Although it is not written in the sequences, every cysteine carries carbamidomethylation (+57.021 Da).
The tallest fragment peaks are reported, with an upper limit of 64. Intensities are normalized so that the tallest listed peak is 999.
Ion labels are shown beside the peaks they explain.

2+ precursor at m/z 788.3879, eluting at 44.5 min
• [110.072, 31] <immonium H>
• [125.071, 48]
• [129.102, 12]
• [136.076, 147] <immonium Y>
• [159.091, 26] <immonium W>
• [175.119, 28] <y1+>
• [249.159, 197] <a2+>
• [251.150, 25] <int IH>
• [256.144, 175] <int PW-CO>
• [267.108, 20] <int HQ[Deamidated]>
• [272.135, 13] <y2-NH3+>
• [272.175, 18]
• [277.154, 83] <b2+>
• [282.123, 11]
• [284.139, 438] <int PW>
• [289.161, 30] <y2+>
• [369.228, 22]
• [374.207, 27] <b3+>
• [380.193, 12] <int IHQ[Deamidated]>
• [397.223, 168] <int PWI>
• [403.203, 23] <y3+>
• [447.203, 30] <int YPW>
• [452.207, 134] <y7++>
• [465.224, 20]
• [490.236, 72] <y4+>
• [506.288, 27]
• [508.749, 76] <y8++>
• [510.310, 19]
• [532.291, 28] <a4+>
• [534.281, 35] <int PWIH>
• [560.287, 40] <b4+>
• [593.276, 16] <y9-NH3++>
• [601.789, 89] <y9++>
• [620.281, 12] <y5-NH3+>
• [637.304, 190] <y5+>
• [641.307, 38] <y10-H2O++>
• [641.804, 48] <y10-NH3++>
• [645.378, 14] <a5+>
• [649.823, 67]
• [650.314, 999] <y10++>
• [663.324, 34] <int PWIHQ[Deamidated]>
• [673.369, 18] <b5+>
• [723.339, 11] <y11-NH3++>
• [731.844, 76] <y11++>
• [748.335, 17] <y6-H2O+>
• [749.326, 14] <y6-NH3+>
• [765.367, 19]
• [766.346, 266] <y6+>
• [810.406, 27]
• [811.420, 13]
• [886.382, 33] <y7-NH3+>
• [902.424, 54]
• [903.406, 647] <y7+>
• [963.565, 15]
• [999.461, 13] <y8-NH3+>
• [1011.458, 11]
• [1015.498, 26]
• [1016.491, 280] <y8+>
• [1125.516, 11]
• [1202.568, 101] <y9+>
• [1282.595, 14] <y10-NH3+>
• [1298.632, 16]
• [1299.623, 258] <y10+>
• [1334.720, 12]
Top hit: LYPWIHQ[Deamidated]FSNNR
Certainty: 0.99
Other candidates: none in contention
Modified residues: deamidation on Q7 | Chemical formula: C74H102N20O19 | Precursor error: -1.1 ppm | Share of listed intensity explained: 92% | Source protein: Carnosine N-methyltransferase (CARNMT1, Q8N4J0) | Protein positions: 253-264 | Species: Homo sapiens | Precursor neutral mass: 1574.761 Da

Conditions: The sample was taken from Homo sapiens. Protease used: trypsin. Precursors were fragmented using HCD.